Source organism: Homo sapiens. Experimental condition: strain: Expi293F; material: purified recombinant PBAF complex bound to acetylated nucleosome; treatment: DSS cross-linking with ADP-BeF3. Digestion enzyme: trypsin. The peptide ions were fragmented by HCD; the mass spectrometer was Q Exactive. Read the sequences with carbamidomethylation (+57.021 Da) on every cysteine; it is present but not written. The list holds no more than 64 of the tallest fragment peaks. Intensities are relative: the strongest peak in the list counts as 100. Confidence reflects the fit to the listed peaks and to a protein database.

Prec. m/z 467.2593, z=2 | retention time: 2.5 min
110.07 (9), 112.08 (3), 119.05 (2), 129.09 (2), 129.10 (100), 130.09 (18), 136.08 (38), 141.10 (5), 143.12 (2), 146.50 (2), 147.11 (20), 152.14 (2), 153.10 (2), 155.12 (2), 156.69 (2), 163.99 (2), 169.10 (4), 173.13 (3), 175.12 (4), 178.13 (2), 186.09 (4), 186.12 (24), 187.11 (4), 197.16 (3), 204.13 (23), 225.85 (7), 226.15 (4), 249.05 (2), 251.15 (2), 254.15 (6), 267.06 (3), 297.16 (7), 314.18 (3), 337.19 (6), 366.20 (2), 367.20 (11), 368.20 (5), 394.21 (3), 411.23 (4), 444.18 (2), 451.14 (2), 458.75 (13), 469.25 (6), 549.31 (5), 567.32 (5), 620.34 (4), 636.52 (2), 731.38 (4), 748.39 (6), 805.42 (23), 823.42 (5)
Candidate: KGQAS[Dehydrated]LYGK
Certainty: highly likely, 90%
Mods: dehydration on S5
Chemical formula: C42H68N12O12
Calculated monoisotopic mass: 932.5080 Da
Precursor mass error: -4.2 ppm
Cleavages seen: 7 of 8
Species: Homo sapiens
Measured neutral mass: 932.504 Da
Order not fixed by the main ion series: S5-L6
Labelled peaks: 129.10 y1-H2O, 130.09 y1-NH3, 136.08 imm(Y), 147.11 y1, 169.10 b2-NH3, 186.09 internal-GQ, 186.12 b2, 187.11 y2-NH3, 204.13 y2, 254.15 internal-AS[Dehydrated]L, 297.16 b3-NH3, 314.18 b3, 367.20 y3, 368.20 b4-NH3, 394.21 b8(2+), 458.75 p-NH3(2+), 549.31 y5, 567.32 b6, 620.34 y6, 748.39 y7, 805.42 y8